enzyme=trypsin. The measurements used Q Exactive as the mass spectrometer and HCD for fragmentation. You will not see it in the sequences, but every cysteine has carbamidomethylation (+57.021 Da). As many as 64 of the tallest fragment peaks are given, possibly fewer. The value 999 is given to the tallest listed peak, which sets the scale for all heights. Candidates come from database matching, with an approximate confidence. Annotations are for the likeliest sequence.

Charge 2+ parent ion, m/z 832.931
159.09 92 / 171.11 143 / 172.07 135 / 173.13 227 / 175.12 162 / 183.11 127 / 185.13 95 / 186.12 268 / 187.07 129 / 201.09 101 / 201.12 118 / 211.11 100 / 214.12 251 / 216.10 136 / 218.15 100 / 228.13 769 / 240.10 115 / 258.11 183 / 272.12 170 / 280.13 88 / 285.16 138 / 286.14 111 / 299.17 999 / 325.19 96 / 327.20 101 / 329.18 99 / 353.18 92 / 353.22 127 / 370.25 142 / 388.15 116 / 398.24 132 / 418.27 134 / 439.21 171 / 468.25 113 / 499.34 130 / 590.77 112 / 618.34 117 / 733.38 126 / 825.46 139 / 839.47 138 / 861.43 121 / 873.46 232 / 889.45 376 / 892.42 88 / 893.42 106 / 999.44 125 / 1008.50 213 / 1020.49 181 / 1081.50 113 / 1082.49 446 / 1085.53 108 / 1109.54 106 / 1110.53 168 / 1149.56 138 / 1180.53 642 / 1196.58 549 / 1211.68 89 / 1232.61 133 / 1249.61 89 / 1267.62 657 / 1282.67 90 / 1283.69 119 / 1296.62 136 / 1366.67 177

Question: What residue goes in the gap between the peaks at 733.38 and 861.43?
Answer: The interval measures 128.05 and matches glutamine (Q), residue mass 128.06.

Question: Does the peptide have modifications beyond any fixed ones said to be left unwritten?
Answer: No, none to report.

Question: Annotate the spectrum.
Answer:
- y2 +AK, 218.15
- y4 +SI, 418.27
- y6 +AE, 618.34
- y7 +D, 733.38
- y8 +Q, 861.43
- y9 +F, 1008.50
- y10 +T, 1109.54
- y11 +S, 1196.58
- y12 +A, 1267.62
- y13 +V, 1366.67
- b2 +LN, 228.13
- b3 +A, 299.17
- b4 +V, 398.24
- y2-NH3, 201.12
- y12-H2O, 1249.61
- b2-NH3, 211.11
- a4, 370.25
- internal NAV, 285.16
- internal AVAS, 329.18

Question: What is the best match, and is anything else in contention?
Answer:
#1 LNAVASTFQDAESIAK 99%

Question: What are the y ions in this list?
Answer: y2, y4, y6, y7, y8, y9, y10, y11, y12 and y13.

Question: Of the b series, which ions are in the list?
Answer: b2, b3 and b4.

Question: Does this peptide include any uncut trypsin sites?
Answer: Missed sites: 0.